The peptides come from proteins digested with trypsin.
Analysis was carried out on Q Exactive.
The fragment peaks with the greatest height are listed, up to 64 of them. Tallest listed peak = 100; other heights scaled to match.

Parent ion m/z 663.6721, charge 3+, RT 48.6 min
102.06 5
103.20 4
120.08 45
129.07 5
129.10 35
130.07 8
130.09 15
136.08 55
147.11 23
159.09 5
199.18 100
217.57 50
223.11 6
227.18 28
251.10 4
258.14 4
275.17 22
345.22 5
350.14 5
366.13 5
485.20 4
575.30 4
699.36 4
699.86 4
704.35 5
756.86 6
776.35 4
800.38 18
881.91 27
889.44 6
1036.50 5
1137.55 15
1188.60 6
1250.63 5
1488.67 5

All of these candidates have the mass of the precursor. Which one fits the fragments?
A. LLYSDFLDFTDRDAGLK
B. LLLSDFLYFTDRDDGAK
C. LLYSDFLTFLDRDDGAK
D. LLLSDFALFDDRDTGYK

C
Matched b and y ion counts: 8 for A, 5 for B, 12 for C and 4 for D.

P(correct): 0.99
Ion assignments: 147.11 [y1], 275.17 [y3], 776.35 [y7], 889.44 [y8], 1036.50 [y9], 1137.55 [y10], 1250.63 [y11], 699.36 [y12 2+], 756.86 [y13 2+], 800.38 [y14 2+], 881.91 [y15 2+], 227.18 [b2], 129.10 [y1-H2O], 130.09 [y1-NH3], 258.14 [y3-NH3], 199.18 [a2], 129.07 [int GA], 223.11 [int YS-CO], 251.10 [int YS], 350.14 [int SDF], 366.13 [int YSD], 120.08 [imm. F], 136.08 [imm. Y], 699.86 [y12 2+ isotope]